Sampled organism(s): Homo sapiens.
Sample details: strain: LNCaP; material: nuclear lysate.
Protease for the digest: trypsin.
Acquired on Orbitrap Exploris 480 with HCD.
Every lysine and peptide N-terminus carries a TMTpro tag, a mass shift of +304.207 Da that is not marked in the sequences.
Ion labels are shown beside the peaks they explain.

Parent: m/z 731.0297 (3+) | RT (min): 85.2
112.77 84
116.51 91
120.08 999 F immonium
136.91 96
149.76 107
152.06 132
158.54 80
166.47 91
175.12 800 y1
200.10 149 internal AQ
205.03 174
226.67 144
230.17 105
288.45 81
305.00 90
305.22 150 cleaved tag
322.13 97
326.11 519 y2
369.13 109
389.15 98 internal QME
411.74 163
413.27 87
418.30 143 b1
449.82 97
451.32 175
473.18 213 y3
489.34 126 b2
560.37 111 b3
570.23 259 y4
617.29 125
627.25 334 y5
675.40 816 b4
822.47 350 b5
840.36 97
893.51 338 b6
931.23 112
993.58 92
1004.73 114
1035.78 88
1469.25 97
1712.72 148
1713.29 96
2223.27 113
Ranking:
1) LAADFAQMELAVGPFC[+47.9847]R - 0.90
Formula: C90[13C]7H152N22[15N]2O29S2
Calculated mass: 2190.0774 Da
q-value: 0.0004
Protein match: Conserved oligomeric Golgi complex subunit 5 (COG5, Q9UP83)
Protein positions: 722-738